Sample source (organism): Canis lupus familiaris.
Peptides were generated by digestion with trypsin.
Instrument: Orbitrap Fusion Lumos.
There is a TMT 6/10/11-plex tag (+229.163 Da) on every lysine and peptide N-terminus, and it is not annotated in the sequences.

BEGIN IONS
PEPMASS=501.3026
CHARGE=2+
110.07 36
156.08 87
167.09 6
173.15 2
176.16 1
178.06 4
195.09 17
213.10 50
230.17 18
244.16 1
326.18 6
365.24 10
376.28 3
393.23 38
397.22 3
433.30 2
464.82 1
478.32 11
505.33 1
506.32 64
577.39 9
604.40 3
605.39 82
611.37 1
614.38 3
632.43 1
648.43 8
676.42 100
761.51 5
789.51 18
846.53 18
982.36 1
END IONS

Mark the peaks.
676.42 = b_4, 156.08 = y_1, 605.39 = b_3, 506.32 = b_2, 213.10 = y_2, 393.23 = b_1, 110.07 = H immonium, 846.53 = b_6, 230.17 = tag ion, 789.51 = b_5, 195.09 = y_2-H2O, 478.32 = a_2, 365.24 = a_1, 577.39 = a_3, 648.43 = a_4, 326.18 = y_3, 761.51 = a_5, 397.22 = y_4

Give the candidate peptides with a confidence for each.
YLVALGH - 99%

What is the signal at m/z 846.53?
At m/z 846.53 the ion is b_6, which denotes the first 6 residues (YLVALG), charge 1+.

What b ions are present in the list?
b1, b2, b3, b4, b5 and b6.

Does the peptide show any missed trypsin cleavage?
No site was missed.